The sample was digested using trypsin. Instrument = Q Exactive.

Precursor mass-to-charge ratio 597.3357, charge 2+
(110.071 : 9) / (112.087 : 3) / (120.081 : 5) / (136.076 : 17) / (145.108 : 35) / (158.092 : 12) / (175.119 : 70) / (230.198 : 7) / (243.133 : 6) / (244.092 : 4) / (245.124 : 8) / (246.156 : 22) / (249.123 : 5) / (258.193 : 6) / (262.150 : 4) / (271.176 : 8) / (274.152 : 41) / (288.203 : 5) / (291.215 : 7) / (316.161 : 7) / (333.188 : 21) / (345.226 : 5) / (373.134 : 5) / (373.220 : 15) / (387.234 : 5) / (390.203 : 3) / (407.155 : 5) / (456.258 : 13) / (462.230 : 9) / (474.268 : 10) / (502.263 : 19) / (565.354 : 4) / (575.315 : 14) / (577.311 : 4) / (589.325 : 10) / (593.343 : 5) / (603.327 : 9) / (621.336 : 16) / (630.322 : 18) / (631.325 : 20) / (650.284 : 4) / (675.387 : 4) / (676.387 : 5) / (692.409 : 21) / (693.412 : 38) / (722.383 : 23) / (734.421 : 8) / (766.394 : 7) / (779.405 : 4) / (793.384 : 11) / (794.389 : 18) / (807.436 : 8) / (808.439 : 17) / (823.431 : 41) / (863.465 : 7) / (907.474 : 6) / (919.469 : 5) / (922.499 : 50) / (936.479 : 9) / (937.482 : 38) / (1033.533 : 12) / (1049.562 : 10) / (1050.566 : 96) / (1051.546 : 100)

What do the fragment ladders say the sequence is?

Neutral mass 1192.657 Da (precursor m/z 597.3357, 2+).

y series | from C-terminus | start H2O + H+ (19.018):
y1 175.119: +156.101 = R
y2 288.203: +113.084 = L/I
y(n) 692.409: +404.206 = a gap that this step does not resolve
y(n) 807.436: +115.027 = D
y(n) 936.479: +129.043 = E
From the final y ion to the full peptide (MH+): 257.19 = L/I with the terminal +144.10

The b ladder begins at 1.007 (a proton) and is read from the N-terminus:
b1 258.193: +257.186 = L/I with the terminal +144.10
b2 387.234: +129.041 = E
b3 502.263: +115.029 = D
b4 630.322: +128.059 = Q
b5 793.384: +163.062 = Y
Remainder from the last b ion to MH+ minus water: 382.27 = a gap that this step does not resolve

Given the precursor mass, the b ion at 793.384 and the y ion at 288.203 break bonds that are 113.08 apart: L/I

Matched peptide: (+144.10)-LEDQYIIR. Calculated mass: 1192.657 Da. Note that the steps do not separate L from I.

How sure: 99%
Fragment assignments:
m/z 112.087: Imm-R-NH3
m/z 136.076: Imm-Y
m/z 145.108: intact tag
m/z 158.092: y1-NH3
m/z 175.119: y1
m/z 230.198: a1
m/z 258.193: b1
m/z 271.176: y2-NH3
m/z 288.203: y2
m/z 373.134: internal-EDQ
m/z 387.234: b2
m/z 407.155: internal-DQY
m/z 474.268: a3
m/z 502.263: b3
m/z 630.322: b4
m/z 675.387: y5-NH3
m/z 692.409: y5
m/z 793.384: b5
m/z 807.436: y6
m/z 936.479: y7